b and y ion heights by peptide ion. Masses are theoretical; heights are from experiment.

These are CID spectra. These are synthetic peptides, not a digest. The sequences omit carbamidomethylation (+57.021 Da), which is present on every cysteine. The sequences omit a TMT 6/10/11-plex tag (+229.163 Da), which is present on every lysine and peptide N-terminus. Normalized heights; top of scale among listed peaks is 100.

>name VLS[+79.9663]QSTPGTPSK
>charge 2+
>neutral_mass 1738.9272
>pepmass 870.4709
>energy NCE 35
Peak m/z;I(rel);Annotation
329.239;12.0;b1
376.276;33.0;y1
442.323;13.0;b2
463.308;2.0;y2
502.285;2.0;y8^2
560.361;37.0;y3
566.314;2.0;y9^2
609.321;2.0;b3
649.813;4.0;y10^2
661.408;6.0;y4
706.355;6.0;y11^2
718.430;7.0;y5
737.380;9.0;b4
815.482;100.0;y6
824.412;16.0;b5
916.530;16.0;y7
925.459;5.0;b6
1003.562;15.0;y8
1022.512;5.0;b7
1079.534;2.0;b8
1131.621;13.0;y9
1180.581;2.0;b9
1298.619;3.0;y10
1364.666;8.0;b11
1411.703;6.0;y11

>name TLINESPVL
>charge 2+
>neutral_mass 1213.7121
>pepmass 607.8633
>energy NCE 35
Peak m/z;I(rel);Annotation
328.223;48.8;y3
415.255;18.6;y4
444.302;9.3;b2
544.298;4.7;y5
557.386;14.0;b3
658.341;7.0;y6
671.429;4.7;b4
800.472;25.6;b5
887.504;100.0;b6
1083.625;7.0;b8

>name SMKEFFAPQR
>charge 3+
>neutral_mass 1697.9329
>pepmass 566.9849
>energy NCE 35
Peak m/z;I(rel);Annotation
175.119;8.0;y1
317.202;3.0;b1
383.206;10.0;y6^2
400.230;9.0;y3
403.254;7.0;b3^2
448.243;3.0;b2
467.775;39.0;b4^2
471.267;7.0;y4
541.309;35.0;b5^2
614.844;72.0;b6^2
618.336;11.0;y5
626.356;7.0;y8^2
650.362;100.0;b7^2
691.876;14.0;y9^2
698.889;4.0;b8^2
762.918;38.0;b9^2
765.404;18.0;y6
894.447;4.0;y7
1228.680;2.0;b6
1299.717;3.0;b7

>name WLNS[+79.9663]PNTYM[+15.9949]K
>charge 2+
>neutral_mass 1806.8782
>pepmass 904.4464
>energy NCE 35
Peak m/z;I(rel);Annotation
376.276;14.0;y1
416.250;15.0;b1
523.311;5.0;y2
529.334;14.0;b2
643.377;13.0;b3
686.374;9.0;y3
787.422;5.0;y4
810.375;15.0;b4
998.518;100.0;y6
1021.471;4.0;b6
1165.516;3.0;y7
1279.559;4.0;y8
1392.643;4.0;y9
1432.617;3.0;b9

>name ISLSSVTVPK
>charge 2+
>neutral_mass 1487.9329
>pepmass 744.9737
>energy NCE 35
Peak m/z;I(rel);Annotation
343.254;8.0;b1
376.276;8.0;y1
386.760;1.0;y5^2
430.286;9.0;b2
473.328;100.0;y2
473.792;17.0;y7^2
543.370;10.0;b3
572.397;8.0;y3
573.850;2.0;y9^2
630.402;12.0;b4
673.445;20.0;y4
717.434;13.0;b5
772.513;6.0;y5
816.503;18.0;b6
859.545;8.0;y6
917.551;22.0;b7
946.577;12.0;y7
1016.619;22.0;b8
1059.661;3.0;y8
1146.693;11.0;y9

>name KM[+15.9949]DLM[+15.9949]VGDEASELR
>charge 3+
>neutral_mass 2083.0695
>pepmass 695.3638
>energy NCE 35
Peak m/z;I(rel);Annotation
288.203;60.0;y2
425.249;100.0;b3^2
555.309;20.0;b5^2
575.315;20.0;y5
704.357;40.0;y6
876.406;20.0;y8
898.944;60.0;b12^2
1235.594;20.0;y11

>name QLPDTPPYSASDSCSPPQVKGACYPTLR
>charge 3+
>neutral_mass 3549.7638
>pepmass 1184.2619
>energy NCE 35
Peak m/z;I(rel);Annotation
358.229;10.6;b1
471.313;18.2;b2
486.303;6.1;y4
647.861;3.0;y9^2
649.367;3.0;y5
683.393;43.9;b4
697.395;3.0;y10^2
761.424;1.5;y11^2
784.440;13.6;b5
809.397;6.1;y6
858.477;36.4;y13^2
880.435;3.0;y7
881.493;1.5;b6
901.993;10.6;y14^2
937.456;13.6;y8
978.546;1.5;b7
982.008;4.5;y15^2
1025.524;77.3;y16^2
1083.038;9.1;y17^2
1126.554;7.6;y18^2
1141.609;22.7;b8
1162.072;60.6;y19^2
1205.588;4.5;y20^2
1228.641;3.0;b9
1287.120;4.5;y21^2
1294.714;12.1;y9
1299.678;4.5;b10
1307.665;10.6;b20^2
1336.176;12.1;b21^2
1371.694;3.0;b22^2
1384.173;48.5;y23^2
1386.710;1.5;b11
1393.782;4.5;y10
1434.697;100.0;y24^2
1451.709;3.0;b23^2
1492.210;6.1;y25^2
1501.737;25.8;b12
1521.841;1.5;y11
1533.241;12.1;b24^2
1540.736;93.9;y26^2
1588.769;4.5;b13
1597.278;25.8;y27^2
1618.894;10.6;y12
1632.291;3.0;b26^2
1688.833;15.1;b27^2
1715.946;12.1;y13
1748.800;3.0;b14
1802.979;3.0;y14
1835.832;7.6;b15

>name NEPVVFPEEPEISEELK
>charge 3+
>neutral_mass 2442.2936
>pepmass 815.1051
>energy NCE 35
Peak m/z;I(rel);Annotation
344.213;1.0;b1
374.226;1.0;y4^2
376.276;34.0;y1
473.256;2.0;b2
474.284;1.0;y6^2
489.360;23.0;y2
587.332;28.0;y8^2
618.402;20.0;y3
651.853;4.0;y9^2
669.377;10.0;b4
716.374;2.0;y10^2
747.445;17.0;y4
764.901;61.0;y11^2
768.445;53.0;b5
834.477;26.0;y5
838.435;23.0;y12^2
887.969;2.0;y13^2
915.514;100.0;b6
947.561;4.0;y6
1076.604;1.0;y7
1141.609;4.0;b8
1173.656;16.0;y8
1270.652;30.0;b9
1302.699;2.0;y9
1496.747;2.0;b11
1528.794;3.0;y11
1609.831;2.0;b12

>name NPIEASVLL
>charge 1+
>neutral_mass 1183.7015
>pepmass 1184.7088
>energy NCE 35
Peak m/z;I(rel);Annotation
344.254;3.0;y3
441.266;2.0;b2
554.350;7.0;b3
683.393;26.0;b4
754.430;25.0;b5
841.503;41.0;y8
940.530;66.0;b7
1053.614;100.0;b8

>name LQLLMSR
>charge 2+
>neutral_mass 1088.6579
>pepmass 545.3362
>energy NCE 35
Peak m/z;I(rel);Annotation
175.119;13.0;y1
262.151;4.0;y2
343.254;29.0;b1
393.191;8.0;y3
471.313;33.0;b2
506.276;16.0;y4
584.397;55.0;b3
619.360;20.0;y5
697.481;100.0;b4
747.418;60.0;y6
828.521;61.0;b5
915.553;34.0;b6